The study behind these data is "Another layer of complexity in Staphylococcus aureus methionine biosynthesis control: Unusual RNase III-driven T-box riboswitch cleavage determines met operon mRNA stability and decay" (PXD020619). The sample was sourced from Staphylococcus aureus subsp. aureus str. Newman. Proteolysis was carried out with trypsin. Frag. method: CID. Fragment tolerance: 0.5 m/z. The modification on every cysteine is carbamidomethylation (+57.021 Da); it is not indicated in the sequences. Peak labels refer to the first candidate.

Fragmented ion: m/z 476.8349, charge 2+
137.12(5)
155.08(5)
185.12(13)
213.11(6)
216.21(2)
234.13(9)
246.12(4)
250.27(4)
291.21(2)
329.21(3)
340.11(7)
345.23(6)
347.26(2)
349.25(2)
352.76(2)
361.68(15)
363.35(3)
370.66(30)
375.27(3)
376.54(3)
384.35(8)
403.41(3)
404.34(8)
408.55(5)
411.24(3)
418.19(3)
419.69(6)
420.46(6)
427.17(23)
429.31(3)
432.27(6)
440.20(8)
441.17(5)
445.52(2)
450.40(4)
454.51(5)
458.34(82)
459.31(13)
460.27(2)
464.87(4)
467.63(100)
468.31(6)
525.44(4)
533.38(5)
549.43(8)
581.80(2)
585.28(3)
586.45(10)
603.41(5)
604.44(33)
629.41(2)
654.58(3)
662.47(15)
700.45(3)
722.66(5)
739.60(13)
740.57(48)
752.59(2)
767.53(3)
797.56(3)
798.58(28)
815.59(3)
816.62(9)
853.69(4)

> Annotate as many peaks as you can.
137.12 = y1-H2O, 155.08 = y1, 185.12 = a2, 213.11 = b2, 291.21 = y2, 349.25 = b3, 370.66 = y6^2, 403.41 = b4-NH3, 404.34 = y3, 467.63 = p-H2O^2, 533.38 = y4, 549.43 = b5, 586.45 = y5-H2O, 604.44 = y5, 662.47 = b6, 740.57 = y6, 798.58 = b7, 853.69 = y7

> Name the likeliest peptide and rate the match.
#1 VLK[+8.0142]AELK[+8.0142]K[+8.0142] | very strong, 99%

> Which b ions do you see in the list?
b2, b3, b5, b6 and b7.

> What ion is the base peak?
What appears at m/z 467.63 is p-H2O^2, namely the whole peptide after loss of water.

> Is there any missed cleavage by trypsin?
The peptide contains none.

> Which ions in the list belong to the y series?
y1, y2, y3, y4, y5, y6 and y7.